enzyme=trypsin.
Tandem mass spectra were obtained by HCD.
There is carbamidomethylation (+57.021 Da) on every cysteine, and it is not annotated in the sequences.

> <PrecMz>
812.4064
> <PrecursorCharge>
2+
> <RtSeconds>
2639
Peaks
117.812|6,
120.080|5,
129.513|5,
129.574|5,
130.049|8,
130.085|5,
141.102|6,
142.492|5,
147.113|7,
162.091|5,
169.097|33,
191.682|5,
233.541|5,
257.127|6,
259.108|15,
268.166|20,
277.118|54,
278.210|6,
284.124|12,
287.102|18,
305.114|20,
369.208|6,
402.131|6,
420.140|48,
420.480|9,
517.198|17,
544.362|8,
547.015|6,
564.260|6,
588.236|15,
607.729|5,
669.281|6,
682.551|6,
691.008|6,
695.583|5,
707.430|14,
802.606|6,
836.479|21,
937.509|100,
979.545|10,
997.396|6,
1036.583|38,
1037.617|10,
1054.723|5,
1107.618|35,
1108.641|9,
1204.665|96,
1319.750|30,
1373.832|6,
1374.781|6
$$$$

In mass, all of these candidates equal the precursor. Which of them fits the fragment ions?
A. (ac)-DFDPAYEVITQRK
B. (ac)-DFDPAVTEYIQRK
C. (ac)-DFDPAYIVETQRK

B fits best.

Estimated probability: 0.99
Peaks accounted for:
Imm-F	120.08
a1	130.05
y1-NH3	130.09
int(PA-CO)	141.10
y1	147.11
int(PA)	169.10
int(PAV)	268.17
a2	277.12
int(DPA)	284.12
b2-H2O	287.10
b2	305.11
b3-H2O	402.13
b3	420.14
b4	517.20
y4	544.36
b5	588.24
b6-H2O	669.28
y5	707.43
y7	937.51
y8	1036.58
y9	1107.62
y10	1204.67